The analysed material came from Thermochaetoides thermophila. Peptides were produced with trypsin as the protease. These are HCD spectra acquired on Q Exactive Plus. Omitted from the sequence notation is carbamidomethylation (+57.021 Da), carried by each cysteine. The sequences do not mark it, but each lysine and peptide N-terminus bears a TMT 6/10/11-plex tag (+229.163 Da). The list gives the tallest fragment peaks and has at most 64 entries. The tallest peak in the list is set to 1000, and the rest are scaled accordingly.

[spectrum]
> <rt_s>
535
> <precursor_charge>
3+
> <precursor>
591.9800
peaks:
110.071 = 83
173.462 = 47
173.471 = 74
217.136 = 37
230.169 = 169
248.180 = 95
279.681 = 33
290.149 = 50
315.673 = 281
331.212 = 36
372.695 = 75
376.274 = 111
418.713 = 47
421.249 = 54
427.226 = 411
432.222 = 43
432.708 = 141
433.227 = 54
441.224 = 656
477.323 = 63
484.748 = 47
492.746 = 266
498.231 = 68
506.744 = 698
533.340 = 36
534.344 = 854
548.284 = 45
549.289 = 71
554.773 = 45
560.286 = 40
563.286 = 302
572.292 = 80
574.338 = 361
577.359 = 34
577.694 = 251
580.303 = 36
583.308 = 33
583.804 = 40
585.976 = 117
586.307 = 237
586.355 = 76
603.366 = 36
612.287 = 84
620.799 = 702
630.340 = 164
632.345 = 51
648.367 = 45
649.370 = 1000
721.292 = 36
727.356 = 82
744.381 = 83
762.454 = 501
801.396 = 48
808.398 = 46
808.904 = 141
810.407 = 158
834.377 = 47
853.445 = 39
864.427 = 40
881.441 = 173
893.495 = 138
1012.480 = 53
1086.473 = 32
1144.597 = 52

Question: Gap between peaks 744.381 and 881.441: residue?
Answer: gap=137.060; residue=histidine (H); residue mass=137.059

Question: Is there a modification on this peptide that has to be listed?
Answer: Yes, it carries deamidation on N8.

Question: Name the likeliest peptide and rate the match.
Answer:
  REDNHMIN(+0.98)GTK [very high, 99%]

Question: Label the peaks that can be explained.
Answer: y1 = 376.27 | y2 = 477.32 | y3 = 534.34 | y4 = 649.37 | y5 = 762.45 | y6 = 893.50 | y8 = 1144.60 | b3 = 630.34 | b3^2 = 315.67 | b4 = 744.38 | b4^2 = 372.70 | b5 = 881.44 | b5^2 = 441.22 | b6 = 1012.48 | b6^2 = 506.74 | b7^2 = 563.29 | b8^2 = 620.80 | y4-17 = 632.35 | b4-17 = 727.36 | b5-18^2 = 432.22 | b5-17^2 = 432.71 | b6-17^2 = 498.23 | b7-17^2 = 554.77 | b8-17^2 = 612.29 | a5 = 853.45 | precursor-18^3 = 585.98 | precursor-17^3 = 586.31 | imm(H) = 110.07 | cleaved tag = 230.17

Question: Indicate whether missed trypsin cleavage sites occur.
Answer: Count: 1. Location: after R1.

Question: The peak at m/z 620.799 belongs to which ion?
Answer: What appears at m/z 620.799 is b8^2, namely the first 8 residues (REDNHMIN), charge 2+.

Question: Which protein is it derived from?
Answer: HTH APSES-type domain-containing protein (CTHT_0051480, G0SDE3, Chaetomium thermophilum), residues 141 to 151.